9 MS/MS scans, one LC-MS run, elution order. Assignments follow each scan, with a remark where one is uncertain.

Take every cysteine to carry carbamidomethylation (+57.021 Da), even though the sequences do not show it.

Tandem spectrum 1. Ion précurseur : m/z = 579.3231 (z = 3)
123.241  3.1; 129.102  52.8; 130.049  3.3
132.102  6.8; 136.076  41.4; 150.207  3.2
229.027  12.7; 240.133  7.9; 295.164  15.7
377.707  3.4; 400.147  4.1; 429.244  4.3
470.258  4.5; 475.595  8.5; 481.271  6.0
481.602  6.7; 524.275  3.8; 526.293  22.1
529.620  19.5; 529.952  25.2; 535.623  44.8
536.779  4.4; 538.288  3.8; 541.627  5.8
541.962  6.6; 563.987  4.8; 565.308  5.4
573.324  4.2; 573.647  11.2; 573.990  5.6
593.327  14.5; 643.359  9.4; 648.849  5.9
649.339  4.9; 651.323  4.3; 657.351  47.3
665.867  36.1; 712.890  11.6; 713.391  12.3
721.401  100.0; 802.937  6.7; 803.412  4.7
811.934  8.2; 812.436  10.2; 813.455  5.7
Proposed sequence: KNRAGSSRQSIQKYI
Assignment confidence: 90%
Matched intensity: 45% | Backbone bonds with an ion: 6 of 14 | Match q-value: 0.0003 | Protein's organism: Homo sapiens | Residues the ladder does not order: K1-R8, Q9-S10
Fragment annotation: 721.401 is b13++; 657.351 is b12++; 136.076 is immonium Y; 295.164 is y2; 593.327 is b11++; 713.391 is b13-NH3++ M+1; 712.890 is b13-NH3++; 573.647 is precursor-NH3+++; 132.102 is y1; 802.937 is b14++; 648.849 is b12-NH3++; 536.779 is b10++; 429.244 is b8++; 573.324 is precursor-H2O+++

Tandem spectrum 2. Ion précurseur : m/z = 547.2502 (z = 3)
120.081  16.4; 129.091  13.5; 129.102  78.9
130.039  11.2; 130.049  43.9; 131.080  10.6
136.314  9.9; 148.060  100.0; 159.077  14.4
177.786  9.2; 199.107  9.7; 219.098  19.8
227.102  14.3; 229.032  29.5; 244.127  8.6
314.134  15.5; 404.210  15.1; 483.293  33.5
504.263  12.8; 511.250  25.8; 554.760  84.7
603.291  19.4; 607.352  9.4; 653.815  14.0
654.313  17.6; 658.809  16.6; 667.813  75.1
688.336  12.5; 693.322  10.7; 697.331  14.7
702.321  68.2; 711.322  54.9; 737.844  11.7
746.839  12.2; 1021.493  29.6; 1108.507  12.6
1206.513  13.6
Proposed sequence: KGCGTVRFDSPESAE
Assignment confidence: 90%
Matched intensity: 68% | Backbone bonds with an ion: 6 of 14 | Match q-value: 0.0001 | Protein's organism: Homo sapiens | Residues the ladder does not order: K1-V6, R7-D9, P11-E12
Fragment annotation: 148.060 is y1; 554.760 is b10++; 667.813 is b12++; 702.321 is b13-H2O++; 711.322 is b13++; 130.049 is y1-H2O; 1021.493 is b9; 511.250 is b9++; 219.098 is y2; 603.291 is b6; 658.809 is b12-H2O++; 120.081 is immonium F; 314.134 is int SPE; 159.077 is int GT; 227.102 is int PE; 1108.507 is b10; 746.839 is b14++; 737.844 is b14-H2O++; 131.080 is int GT-CO; 199.107 is int PE-CO

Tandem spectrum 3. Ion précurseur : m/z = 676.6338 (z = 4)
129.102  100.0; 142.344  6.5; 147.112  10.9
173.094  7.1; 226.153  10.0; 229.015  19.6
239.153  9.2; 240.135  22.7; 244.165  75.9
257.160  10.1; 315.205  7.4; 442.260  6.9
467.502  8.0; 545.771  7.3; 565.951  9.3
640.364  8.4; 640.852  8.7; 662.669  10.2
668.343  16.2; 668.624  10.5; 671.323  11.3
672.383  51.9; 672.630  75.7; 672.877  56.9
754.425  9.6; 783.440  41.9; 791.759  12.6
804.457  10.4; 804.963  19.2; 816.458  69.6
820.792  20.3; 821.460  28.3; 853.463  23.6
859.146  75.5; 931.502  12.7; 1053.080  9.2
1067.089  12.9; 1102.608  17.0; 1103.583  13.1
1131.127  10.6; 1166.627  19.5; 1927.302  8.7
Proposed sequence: KQVSGPERTIPITREEKPAVTAAPK
Assignment confidence: 90%
Matched intensity: 73% | Backbone bonds with an ion: 9 of 24 | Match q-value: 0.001 | Protein's organism: Homo sapiens | Residues the ladder does not order: P6-I10, P11-A22
Fragment annotation: 129.102 is y1-H2O; 244.165 is y2; 672.630 is precursor-NH3++++ M+1; 859.146 is y24+++; 816.458 is y23+++; 672.877 is precursor-NH3++++ M+2; 672.383 is precursor-NH3++++; 783.440 is y22+++; 240.135 is b2-NH3; 820.792 is b23+++; 804.963 is y15++ M+1; 1102.608 is y20++; 147.112 is y1; 1131.127 is y21++; 804.457 is y15++; 257.160 is b2; 226.153 is y2-H2O; 754.425 is y21+++; 239.153 is b2-H2O; 640.364 is y7-NH3; 315.205 is y3

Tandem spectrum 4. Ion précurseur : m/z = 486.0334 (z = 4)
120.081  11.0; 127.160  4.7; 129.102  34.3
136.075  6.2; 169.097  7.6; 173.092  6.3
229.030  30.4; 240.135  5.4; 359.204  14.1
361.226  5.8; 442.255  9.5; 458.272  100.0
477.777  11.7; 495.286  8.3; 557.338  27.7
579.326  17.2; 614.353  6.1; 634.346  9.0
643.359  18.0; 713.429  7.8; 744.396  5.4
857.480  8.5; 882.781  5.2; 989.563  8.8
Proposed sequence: KKTTTLSGTAPAAGVVPSRV
Assignment confidence: 90%
Matched intensity: 68% | Backbone bonds with an ion: 7 of 19 | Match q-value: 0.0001 | Protein's organism: Homo sapiens | Residues the ladder does not order: T3-A10, P11-A12, P17-V20
Fragment annotation: 458.272 is y4; 129.102 is b2++; 557.338 is y5; 643.359 is b14++; 579.326 is b12++; 634.346 is b14-H2O++; 989.563 is b10; 495.286 is b10++; 713.429 is y7; 169.097 is int AP; 173.092 is int TA; 240.135 is int APA

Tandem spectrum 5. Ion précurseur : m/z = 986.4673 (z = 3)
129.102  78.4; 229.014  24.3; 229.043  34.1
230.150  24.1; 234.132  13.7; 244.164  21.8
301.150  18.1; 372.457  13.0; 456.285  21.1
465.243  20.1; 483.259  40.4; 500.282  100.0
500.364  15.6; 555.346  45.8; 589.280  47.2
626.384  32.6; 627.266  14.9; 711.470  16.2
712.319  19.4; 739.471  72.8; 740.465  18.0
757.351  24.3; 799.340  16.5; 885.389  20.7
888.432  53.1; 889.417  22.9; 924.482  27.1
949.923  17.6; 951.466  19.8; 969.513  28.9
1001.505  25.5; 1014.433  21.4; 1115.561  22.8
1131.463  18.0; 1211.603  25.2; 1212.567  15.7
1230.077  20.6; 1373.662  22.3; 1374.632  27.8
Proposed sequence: KATAQPPTETGESSQAEENIEAVDETKP
Assignment confidence: 90%
Matched intensity: 38% | Backbone bonds with an ion: 10 of 27 | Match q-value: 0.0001 | Protein's organism: Homo sapiens | Residues the ladder does not order: K1-Q5, P6-E9, T10-E12, S13-Q15, E21-V23, D24-T26, K27-P28
Fragment annotation: 500.282 is b5; 888.432 is y8; 589.280 is y5; 483.259 is b5-NH3; 924.482 is b9; 1001.505 is y9; 1211.603 is b12; 757.351 is b15++; 1115.561 is y10; 1373.662 is y12; 244.164 is y2; 301.150 is int TAQ

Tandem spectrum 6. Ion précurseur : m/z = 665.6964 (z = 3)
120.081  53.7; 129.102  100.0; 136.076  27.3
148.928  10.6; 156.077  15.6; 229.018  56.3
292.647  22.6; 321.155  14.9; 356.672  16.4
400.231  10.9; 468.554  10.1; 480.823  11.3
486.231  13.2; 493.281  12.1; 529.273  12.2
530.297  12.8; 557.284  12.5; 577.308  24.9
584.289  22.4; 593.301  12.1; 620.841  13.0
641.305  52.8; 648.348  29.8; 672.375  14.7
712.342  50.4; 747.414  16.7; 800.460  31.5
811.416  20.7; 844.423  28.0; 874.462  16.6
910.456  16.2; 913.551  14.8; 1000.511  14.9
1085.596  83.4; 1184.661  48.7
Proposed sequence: KIPNIYAIGDVVAGPM[Oxidation]LAH
Assignment confidence: 90%
Matched intensity: 53% | Backbone bonds with an ion: 8 of 18 | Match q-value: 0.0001 | Protein's organism: Homo sapiens | Residues the ladder does not order: K1-A7, G9-D10, P15-A18
Fragment annotation: 1085.596 is b10; 641.305 is y6; 712.342 is y7; 1184.661 is b11; 800.460 is b7; 648.348 is y7-CH4SO; 136.076 is immonium Y; 577.308 is y6-CH4SO; 292.647 is y5++; 584.289 is y5; 811.416 is y8; 747.414 is y8-CH4SO; 356.672 is y7++; 156.077 is y1; 321.155 is y6++; 913.551 is b8

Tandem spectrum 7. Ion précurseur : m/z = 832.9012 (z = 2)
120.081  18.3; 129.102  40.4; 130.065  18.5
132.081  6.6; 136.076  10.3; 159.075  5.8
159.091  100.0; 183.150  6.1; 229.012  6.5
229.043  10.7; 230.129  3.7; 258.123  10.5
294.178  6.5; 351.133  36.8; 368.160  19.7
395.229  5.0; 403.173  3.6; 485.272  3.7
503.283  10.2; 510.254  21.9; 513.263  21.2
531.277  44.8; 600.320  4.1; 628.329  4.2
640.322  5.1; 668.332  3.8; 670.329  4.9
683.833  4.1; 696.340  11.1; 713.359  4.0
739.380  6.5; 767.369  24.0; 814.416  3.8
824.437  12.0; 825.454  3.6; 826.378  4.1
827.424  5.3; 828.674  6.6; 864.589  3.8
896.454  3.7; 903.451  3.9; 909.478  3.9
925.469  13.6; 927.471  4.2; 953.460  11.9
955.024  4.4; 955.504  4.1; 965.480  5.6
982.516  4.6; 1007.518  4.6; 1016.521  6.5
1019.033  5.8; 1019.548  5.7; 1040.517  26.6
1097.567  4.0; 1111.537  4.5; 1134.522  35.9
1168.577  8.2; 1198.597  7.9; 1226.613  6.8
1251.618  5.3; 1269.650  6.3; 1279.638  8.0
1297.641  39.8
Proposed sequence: KSESVPPVTDWAWY
Assignment confidence: 90%
Matched intensity: 51% | Backbone bonds with an ion: 5 of 13 | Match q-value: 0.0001 | Protein's organism: Homo sapiens | Residues the ladder does not order: K1-V5, P7-D10, W13-Y14
Fragment annotation: 159.091 is immonium W; 531.277 is b5; 1297.641 is b12; 1134.522 is y9; 1040.517 is b10; 510.254 is int PPVTD; 513.263 is b5-H2O; 368.160 is y2; 258.123 is int WA; 136.076 is immonium Y; 503.283 is a5; 1279.638 is b12-H2O; 1226.613 is b11; 294.178 is int VPP; 1269.650 is a12; 640.322 is b12-H2O++; 395.229 is int PPVT; 628.329 is b6; 230.129 is int WA-CO

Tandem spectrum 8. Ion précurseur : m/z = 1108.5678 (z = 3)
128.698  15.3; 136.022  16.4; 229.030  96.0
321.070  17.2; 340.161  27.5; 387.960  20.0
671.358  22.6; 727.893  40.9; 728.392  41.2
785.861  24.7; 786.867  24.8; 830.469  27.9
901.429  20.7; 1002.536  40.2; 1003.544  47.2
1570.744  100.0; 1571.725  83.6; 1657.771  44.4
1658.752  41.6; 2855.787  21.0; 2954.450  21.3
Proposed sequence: KAAPYWITAPQNLVLSPGEDGTLICRANGNP
Assignment confidence: 60%
Fragment annotation: 1570.744 is y15; 1003.544 is b9 M+1; 1657.771 is y16; 728.392 is b13++ M+1; 727.893 is b13++; 1002.536 is b9; 830.469 is b7; 340.161 is int PQN; 785.861 is y15++; 671.358 is b12++; 901.429 is y8

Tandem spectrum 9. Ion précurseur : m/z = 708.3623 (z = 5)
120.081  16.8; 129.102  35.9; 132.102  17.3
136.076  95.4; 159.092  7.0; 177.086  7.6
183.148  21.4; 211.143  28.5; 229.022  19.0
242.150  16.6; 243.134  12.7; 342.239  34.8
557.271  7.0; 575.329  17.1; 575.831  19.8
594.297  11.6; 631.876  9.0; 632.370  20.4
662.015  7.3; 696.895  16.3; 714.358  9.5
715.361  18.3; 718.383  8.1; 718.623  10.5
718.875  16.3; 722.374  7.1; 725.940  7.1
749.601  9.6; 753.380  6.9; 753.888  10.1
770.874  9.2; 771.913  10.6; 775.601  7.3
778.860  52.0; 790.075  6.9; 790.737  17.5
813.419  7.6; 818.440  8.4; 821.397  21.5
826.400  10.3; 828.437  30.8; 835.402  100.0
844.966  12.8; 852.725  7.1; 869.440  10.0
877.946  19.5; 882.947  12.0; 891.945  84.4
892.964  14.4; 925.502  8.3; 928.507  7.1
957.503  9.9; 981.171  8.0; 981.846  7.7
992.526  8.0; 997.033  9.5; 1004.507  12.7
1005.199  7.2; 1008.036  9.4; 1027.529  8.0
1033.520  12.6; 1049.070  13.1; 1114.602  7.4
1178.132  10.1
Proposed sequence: KERVDELTTDLEILKAEIEEKGSDGAASSYQL
Assignment confidence: 90%
Matched intensity: 24% | Backbone bonds with an ion: 10 of 31 | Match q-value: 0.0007 | Protein's organism: Homo sapiens | Residues the ladder does not order: K1-D10, L11-E12, K15-E17, K21-A26, S28-Q31
Fragment annotation: 136.076 is immonium Y; 828.437 is b14++; 715.361 is b12++; 132.102 is y1; 242.150 is y2-H2O; 1049.070 is b18++; 243.134 is y2-NH3; 594.297 is b10++; 771.913 is b13++; 1178.132 is b20++; 957.503 is b26+++; 992.526 is b17++; 981.171 is b27+++; 662.015 is b17+++

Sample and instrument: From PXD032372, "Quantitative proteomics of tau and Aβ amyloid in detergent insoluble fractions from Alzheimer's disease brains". The biological material was derived from Homo sapiens. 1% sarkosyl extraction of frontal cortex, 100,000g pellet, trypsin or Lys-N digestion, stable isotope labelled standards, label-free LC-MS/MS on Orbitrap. Sample conditions: material: frontal cortex; clinical group: Alzheimer's disease. Proteolysis was carried out with Lys-N. Spectra were acquired by HCD fragmentation; the instrument was Orbitrap Eclipse.